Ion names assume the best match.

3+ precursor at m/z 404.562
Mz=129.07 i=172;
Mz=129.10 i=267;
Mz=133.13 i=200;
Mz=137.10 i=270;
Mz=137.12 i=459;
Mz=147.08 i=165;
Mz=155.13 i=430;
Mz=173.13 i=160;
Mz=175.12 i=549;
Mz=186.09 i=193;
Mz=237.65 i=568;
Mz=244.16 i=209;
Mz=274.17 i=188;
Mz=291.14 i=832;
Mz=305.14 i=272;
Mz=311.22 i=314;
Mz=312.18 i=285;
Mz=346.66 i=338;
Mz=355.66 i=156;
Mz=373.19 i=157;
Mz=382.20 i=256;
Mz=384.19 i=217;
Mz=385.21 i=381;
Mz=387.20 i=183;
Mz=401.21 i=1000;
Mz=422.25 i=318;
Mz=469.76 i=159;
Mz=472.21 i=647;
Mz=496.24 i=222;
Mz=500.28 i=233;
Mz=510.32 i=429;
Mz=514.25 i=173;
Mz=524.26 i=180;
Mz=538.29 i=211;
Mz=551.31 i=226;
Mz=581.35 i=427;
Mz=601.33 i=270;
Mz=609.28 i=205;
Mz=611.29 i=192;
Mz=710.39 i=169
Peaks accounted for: {"y1 +K[Label:13C(6)15N(2)]": 155.13, "y3 +GV": 311.22, "y5 +AQ": 510.32, "y6 +A": 581.35, "y7 +E": 710.39, "y9^2 +EV": 469.76, "b2 +HK[Label:13C(6)15N(2)]": 274.17, "b7^2": 387.20, "y1-H2O": 137.12, "y4-NH3": 422.25, "b3-H2O": 385.21}
Peptide matches: {"HK[Label:13C(6)15N(2)]EVEAAQGVK[Label:13C(6)15N(2)]": "almost certain"}
Mods: a heavy SILAC label on K2 and a heavy SILAC label on K11
Elemental formula: C39[13C]12H86N12[15N]4O17
Explained intensity: 28%
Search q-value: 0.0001
From protein: Eukaryotic translation initiation factor 5B (EIF5B, O60841)
Protein positions: 922-932
Organism: Homo sapiens
Precursor neutral mass: 1210.664 Da
Residues the ladder does not order: H1-K2, E3-V4, G9-V10

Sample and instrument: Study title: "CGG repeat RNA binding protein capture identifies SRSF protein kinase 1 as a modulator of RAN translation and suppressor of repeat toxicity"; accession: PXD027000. The sample under study is from Homo sapiens. Experimental condition: strain: HEK293T; material: cells; extract: FLAG pull-down of PP7-tagged RNA. Proteolysis: trypsin. Fragmentation was carried out by HCD, with Orbitrap Fusion as the instrument.